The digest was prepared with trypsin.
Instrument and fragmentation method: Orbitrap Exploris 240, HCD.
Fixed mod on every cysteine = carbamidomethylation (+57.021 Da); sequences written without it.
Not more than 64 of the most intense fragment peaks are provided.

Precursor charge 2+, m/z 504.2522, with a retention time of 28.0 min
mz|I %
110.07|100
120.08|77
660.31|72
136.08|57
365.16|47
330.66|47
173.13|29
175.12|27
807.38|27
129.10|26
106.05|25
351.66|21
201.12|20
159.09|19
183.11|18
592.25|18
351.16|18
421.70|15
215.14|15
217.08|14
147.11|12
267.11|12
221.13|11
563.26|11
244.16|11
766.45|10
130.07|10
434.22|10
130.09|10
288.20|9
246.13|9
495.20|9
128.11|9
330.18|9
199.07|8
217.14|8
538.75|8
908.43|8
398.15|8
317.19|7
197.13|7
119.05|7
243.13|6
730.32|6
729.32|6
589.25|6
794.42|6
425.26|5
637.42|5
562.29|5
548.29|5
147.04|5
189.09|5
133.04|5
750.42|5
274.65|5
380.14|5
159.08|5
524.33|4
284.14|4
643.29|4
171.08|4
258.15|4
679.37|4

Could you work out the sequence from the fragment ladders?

Precursor m/z = 504.2522, charge = 2+, neutral mass = 1006.490 Da.

y ions read from the C-terminal end; the starting point is water plus a proton (19.018):
y1 175.12: +156.10 = R
y3 434.22: +259.10 = maybe C(+57.02) + V, or M + Q; order not shown
y4 563.26: +129.04 = E
y5 660.31: +97.05 = P
y6 807.38: +147.07 = F
y7 908.43: +101.05 = T
Mass difference, last y ion to MH+: 99.07 = V

Result: VTFPE{259.10}R, incomplete where a mass is shown.

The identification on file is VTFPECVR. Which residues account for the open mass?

259.10 Da is C[+57.0215]V, whose residues add up to 259.099.
Its calculated mass is 1006.491 Da, and the precursor gives 1006.490.

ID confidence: secure, 99%
Peak labels: [(120.08, "imm(F)"), (660.31, "y5"), (330.66, "y5++"), (173.13, "a2"), (175.12, "y1"), (807.38, "y6"), (201.12, "b2"), (183.11, "b2-H2O"), (563.26, "y4"), (434.22, "y3"), (330.18, "b3-H2O"), (908.43, "y7"), (133.04, "imm(C(cam))"), (643.29, "y5-NH3")]